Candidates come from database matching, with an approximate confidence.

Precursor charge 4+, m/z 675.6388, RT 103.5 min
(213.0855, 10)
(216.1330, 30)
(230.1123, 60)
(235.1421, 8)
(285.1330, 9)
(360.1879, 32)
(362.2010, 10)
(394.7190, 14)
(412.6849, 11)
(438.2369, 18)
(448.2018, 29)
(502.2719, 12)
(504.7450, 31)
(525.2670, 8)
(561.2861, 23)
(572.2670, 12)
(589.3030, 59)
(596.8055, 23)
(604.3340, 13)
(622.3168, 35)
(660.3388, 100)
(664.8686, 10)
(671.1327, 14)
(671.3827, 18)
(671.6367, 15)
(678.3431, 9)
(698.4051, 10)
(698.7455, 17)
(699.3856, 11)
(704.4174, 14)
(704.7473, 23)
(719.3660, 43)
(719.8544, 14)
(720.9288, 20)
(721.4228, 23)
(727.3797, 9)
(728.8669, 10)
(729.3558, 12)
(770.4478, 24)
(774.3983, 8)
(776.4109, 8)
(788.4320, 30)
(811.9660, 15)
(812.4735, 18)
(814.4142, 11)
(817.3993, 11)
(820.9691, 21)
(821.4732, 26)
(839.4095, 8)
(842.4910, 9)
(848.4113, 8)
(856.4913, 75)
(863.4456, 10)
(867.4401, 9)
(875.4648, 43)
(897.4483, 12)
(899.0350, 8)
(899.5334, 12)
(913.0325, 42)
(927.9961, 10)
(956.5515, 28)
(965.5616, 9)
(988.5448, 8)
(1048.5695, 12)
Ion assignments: 502.27 is y4, 589.30 is y5 +S, 660.34 is y6 +A, 788.43 is y7 +K, 394.72 is y7^2, 875.46 is y8 +S, 438.24 is y8^2, 988.54 is y9 +I, 770.45 is b13^2, 820.97 is b14^2 +T, 856.49 is b15^2 +A, 913.03 is b16^2 +I, 956.55 is b17^2 +S, 704.42 is b19^3 +KA, 572.27 is y5-17, 811.97 is b14-18^2, 812.47 is b14-17^2, 235.14 is a2, 671.13 is prec-18^4, 671.38 is prec-17^4, 216.13 is internal SK, 230.11 is internal ASA, 671.64 is prec-17^4 isotope, 704.75 is b19^3 isotope, 821.47 is b14^2 isotope
First choice: VYNPRIRVESLLVTAISKASAQQR (confidence 0.90)
Modified residues: none
Chemical formula: C118H203N37O35
Calculated mass: 2698.5242 Da
Precursor error: +0.7 ppm
Intensity explained: 56%
Cleavages seen: 8 of 23
Protein: ATP-dependent RNA helicase DHX15 (Dhx15, O35286)
Location: 446-469

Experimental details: Sampled organism(s): Mus musculus. Recorded for this sample: strain: Neuro2a; material: cells; genotype: Pdzd8-V5-TurboID knock-in; treatment: biotin; dose: 50 µM; time: 30 min; medium: DMEM complete; extract: streptavidin-enriched biotinylated peptides. The proteins had been digested by trypsin. Acquired on Q Exactive.